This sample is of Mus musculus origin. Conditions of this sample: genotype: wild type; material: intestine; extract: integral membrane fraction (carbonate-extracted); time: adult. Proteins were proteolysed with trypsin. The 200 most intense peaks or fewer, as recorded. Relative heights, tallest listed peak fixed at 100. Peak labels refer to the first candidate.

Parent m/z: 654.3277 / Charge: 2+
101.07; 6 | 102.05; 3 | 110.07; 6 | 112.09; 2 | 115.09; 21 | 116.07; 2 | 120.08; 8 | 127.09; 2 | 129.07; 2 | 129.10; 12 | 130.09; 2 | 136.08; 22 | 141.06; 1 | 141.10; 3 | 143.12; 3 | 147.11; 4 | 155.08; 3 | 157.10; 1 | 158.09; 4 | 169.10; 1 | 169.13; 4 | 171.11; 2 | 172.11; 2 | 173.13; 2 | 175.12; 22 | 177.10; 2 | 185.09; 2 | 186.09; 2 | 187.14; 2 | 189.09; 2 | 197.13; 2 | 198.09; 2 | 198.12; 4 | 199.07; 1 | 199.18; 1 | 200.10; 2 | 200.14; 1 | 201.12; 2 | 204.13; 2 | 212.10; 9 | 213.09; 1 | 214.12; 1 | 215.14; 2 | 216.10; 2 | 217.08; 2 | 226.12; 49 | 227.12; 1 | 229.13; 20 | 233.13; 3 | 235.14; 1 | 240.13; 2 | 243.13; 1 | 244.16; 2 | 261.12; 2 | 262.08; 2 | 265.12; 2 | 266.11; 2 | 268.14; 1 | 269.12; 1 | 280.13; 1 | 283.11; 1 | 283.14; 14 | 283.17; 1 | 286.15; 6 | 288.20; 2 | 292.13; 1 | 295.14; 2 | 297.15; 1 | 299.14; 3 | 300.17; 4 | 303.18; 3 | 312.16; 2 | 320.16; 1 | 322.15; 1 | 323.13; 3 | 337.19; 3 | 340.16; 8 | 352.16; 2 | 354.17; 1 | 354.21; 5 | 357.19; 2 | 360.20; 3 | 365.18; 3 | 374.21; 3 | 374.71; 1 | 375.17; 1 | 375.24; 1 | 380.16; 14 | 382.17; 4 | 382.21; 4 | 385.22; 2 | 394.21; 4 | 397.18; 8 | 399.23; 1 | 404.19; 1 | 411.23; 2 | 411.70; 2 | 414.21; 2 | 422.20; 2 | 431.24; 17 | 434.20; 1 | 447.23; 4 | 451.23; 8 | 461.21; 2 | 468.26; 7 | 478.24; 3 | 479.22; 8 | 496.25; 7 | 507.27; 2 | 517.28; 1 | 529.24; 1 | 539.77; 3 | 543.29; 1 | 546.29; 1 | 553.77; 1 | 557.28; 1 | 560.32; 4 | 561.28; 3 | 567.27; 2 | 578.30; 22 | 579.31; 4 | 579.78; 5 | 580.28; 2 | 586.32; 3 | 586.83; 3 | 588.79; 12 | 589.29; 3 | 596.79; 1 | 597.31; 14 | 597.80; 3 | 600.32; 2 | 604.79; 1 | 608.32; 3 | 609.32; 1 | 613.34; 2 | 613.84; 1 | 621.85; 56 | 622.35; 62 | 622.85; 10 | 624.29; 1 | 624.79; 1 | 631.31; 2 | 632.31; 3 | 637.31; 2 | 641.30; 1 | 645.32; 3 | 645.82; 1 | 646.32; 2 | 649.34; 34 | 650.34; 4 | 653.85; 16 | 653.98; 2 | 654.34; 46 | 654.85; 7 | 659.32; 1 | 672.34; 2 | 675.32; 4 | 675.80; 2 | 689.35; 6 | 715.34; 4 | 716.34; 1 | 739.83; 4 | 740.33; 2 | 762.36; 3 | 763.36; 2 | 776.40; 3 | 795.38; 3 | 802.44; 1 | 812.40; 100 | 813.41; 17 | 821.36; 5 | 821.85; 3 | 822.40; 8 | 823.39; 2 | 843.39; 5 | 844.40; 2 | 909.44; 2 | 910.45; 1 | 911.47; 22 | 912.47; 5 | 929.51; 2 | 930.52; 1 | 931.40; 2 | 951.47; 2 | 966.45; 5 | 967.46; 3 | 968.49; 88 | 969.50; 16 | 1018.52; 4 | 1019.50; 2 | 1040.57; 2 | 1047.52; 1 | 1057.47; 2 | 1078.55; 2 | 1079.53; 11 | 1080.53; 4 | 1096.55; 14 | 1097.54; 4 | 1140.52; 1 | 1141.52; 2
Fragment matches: y(1) +R 175.12 | y(2) +Q 303.18 | y(3) +A 374.21 | y(4) +G 431.24 | y(5) +F 578.30 | y(6) +A 649.34 | y(7) +Y 812.40 | y(8) +V 911.47 | y(9) +G 968.49 | y(10) +Q 1096.55 | y(11)++ +P 597.31 | b(3) +GGP 212.10 | b(4) +Q 340.16 | b(5) +G 397.18 | b(6) +V 496.25 | b(7) +Y 659.32 | y(1)-NH3 158.09 | y(2)-NH3 286.15 | y(3)-NH3 357.19 | y(4)-NH3 414.21 | y(5)-NH3 561.28 | y(6)-NH3 632.31 | y(7)-NH3 795.38 | y(9)-NH3 951.47 | y(10)-NH3 1079.53 | y(11)-NH3++ 588.79 | b(4)-H2O 322.15 | b(4)-NH3 323.13 | b(5)-NH3 380.16 | b(6)-H2O 478.24 | b(6)-NH3 479.22 | b(7)-H2O 641.30 | a(6) 468.26 | a(7) 631.31 | precursor-H2O++ 645.32 | int. GP-CO 127.09 | int. GA 129.07 | int. GV-CO 129.10 | int. GP 155.08 | int. GV 157.10 | int. AQ-CO 172.11 | int. QG 186.09 | int. PQ-CO 198.12 | int. AQ 200.10 | int. PQ 226.12 | int. GPQ 283.14 | int. GVY 320.16 | int. PQGV 382.21 | int. FGAQ 404.19 | imm. Q 101.07 | imm. R-NH3 112.09 | imm. F 120.08 | imm. Y 136.08 | int. PQ iso1 227.12 | y(5) iso1 579.31 | y(11)-NH3++ iso1 589.29 | precursor-H2O++ iso1 645.82 | precursor-H2O++ iso2 646.32 | y(6) iso1 650.34 | y(7) iso1 813.41 | y(8) iso1 912.47 | y(9) iso1 969.50 | y(10)-NH3 iso1 1080.53
Top candidate: GGPQGVYAFGAQR
Chance of being right: 0.99
Competing matches: none close
Modified residues: none; Precursor mass error: -0.8 ppm; Intensity explained: 55%